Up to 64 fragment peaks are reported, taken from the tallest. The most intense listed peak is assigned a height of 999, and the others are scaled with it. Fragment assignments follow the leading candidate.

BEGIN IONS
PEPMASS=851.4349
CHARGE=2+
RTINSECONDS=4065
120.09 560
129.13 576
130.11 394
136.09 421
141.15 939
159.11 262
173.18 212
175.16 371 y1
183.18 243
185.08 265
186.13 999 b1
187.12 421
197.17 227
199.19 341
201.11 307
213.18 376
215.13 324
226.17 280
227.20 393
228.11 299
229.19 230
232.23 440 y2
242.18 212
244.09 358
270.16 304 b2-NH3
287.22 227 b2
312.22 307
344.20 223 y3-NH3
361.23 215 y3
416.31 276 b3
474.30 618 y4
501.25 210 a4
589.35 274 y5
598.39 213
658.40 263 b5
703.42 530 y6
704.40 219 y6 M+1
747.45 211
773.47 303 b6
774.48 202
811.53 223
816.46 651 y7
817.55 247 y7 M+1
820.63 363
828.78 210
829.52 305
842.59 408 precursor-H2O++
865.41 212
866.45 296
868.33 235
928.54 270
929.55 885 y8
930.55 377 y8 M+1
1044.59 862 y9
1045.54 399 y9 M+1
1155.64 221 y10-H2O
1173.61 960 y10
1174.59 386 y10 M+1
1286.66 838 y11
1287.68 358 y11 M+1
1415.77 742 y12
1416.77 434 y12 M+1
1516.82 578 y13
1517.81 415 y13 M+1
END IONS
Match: (cam)-KTELEDLLNDLEGR
Conf.: very likely, 90%
Mods: carbamidomethylation on the N-terminus
Molecular formula: C71H120N20O28
Theoretical neutral mass: 1700.8581 Da
Precursor mass error: -1.7 ppm
Explained intensity: 57%
Cleavages seen: 13 of 13
Organism: Exaiptasia diaphana
Precursor neutral mass: 1700.855 Da
Order not fixed by the main ion series: none

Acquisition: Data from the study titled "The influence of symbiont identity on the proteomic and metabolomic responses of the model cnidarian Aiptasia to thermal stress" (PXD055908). Sample: Exaiptasia diaphana. Sample conditions: material: host tissue fraction (symbionts removed). Digestion: trypsin. MS instrument: Orbitrap Fusion Lumos | fragmentation: HCD. MS2 resolution: low (0.5 m/z tolerance).